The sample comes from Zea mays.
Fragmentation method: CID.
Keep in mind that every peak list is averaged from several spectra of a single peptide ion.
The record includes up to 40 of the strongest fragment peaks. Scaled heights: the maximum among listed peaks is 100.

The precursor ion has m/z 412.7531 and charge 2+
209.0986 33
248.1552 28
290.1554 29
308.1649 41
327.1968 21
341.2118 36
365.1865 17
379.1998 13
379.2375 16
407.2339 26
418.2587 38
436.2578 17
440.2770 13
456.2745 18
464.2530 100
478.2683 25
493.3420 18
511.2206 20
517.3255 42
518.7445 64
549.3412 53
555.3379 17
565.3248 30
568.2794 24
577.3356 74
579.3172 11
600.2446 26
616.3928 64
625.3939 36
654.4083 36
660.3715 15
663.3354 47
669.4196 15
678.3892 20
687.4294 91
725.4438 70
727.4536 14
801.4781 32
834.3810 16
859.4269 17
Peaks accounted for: 209.0986 is b2 | 248.1552 is y2 | 290.1554 is b3-18 | 308.1649 is b3 | 327.1968 is AVVG internal | 379.2375 is a4 | 407.2339 is b4 | 418.2587 is y4 | 436.2578 is a5 | 464.2530 is b5 | 517.3255 is y5 | 549.3412 is a6 | 577.3356 is b6 | 616.3928 is y6 | 660.3715 is b7-18 | 669.4196 is y7-18 | 678.3892 is b7 | 687.4294 is y7
Shortlist: {"HAVVGLTK": "near certain, 99%"}
Mods: none
Calculated monoisotopic mass: 823.4916 Da
Matched intensity: 55%
Order not fixed by the main ion series: none